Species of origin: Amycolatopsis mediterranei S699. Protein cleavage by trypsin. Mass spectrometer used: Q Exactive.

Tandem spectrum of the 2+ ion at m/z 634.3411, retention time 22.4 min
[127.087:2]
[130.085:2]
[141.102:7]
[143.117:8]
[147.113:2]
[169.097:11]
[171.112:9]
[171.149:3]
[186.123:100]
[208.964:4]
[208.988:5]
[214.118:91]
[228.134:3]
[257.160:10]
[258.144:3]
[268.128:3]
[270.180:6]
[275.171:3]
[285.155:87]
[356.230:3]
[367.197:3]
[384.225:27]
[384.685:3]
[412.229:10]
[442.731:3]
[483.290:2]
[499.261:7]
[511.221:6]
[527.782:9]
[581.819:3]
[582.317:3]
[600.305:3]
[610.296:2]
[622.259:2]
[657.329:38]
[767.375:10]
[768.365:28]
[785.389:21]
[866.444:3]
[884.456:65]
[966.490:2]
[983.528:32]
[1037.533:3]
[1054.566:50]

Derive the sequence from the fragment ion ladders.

With m/z 634.3411 and charge 2+, the precursor has a neutral mass of 1266.668 Da.

y-ion series, C-terminus onward, starting at 19.018 (water plus a proton):
y1 147.113: +128.095 = K
y2 275.171: +128.058 = Q
y3 412.229: +137.058 = H
y4 499.261: +87.032 = S
y5 600.305: +101.044 = T
y6 657.329: +57.024 = G
y7 785.389: +128.060 = Q
y8 884.456: +99.067 = V
y9 983.528: +99.072 = V
y10 1054.566: +71.038 = A
Remainder from the last y ion to MH+: 213.11 = a gap that fits G + R, or N + V (order open)

From a start of one proton (1.007), the b ions read from the N-terminal end:
b2 214.118: +213.111 = a gap that fits G + R, or N + V (order open)
b3 285.155: +71.037 = A
b4 384.225: +99.070 = V
b5 483.290: +99.065 = V

These singly charged ions give only part of the sequence: [gap 213.111]AVVQGTSHQK.

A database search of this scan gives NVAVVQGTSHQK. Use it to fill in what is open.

- NV: calculated 213.111, observed 213.111
Total: 1266.668 Da calculated, 1266.668 Da from the precursor.

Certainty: high
Fragment assignments:
mz,ion
130.085,y1-NH3
143.117,int. VA-CO
147.113,y1
171.112,int. VA
186.123,a2
214.118,b2
228.134,int. VQ
257.160,a3
258.144,y2-NH3
268.128,b3-NH3
270.180,int. VAV
275.171,y2
285.155,b3
356.230,a4
367.197,b4-NH3
384.225,b4
384.685,y7-NH3++
412.229,y3
442.731,y8++
483.290,b5
499.261,y4
527.782,y10++
600.305,y5
657.329,y6
767.375,y7-H2O
768.365,y7-NH3
785.389,y7
866.444,y8-H2O
884.456,y8
966.490,y9-NH3
983.528,y9
1037.533,y10-NH3
1054.566,y10